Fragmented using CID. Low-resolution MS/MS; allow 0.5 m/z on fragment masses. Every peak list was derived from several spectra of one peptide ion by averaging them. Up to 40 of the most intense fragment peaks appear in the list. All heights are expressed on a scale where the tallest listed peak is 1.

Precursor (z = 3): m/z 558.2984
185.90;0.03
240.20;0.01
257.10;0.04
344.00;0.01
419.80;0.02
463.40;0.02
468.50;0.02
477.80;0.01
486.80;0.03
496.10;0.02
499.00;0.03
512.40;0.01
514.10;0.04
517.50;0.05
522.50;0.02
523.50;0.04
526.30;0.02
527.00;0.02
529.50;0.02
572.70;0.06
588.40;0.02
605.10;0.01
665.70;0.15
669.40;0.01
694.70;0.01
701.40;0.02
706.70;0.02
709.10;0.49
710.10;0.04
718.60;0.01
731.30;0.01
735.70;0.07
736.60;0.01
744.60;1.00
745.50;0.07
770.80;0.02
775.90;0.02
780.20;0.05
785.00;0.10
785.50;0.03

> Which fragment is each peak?
185.90 -> b2 | 257.10 -> b3 | 486.80 -> b9²⁺ | 499.00 -> y10²⁺ | 517.50 -> y5 | 588.40 -> y6 | 665.70 -> y12²⁺ | 709.10 -> y13²⁺ | 744.60 -> y14²⁺ | 780.20 -> y15²⁺

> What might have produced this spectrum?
{"NAASWFASHLASLGIK": 0.99}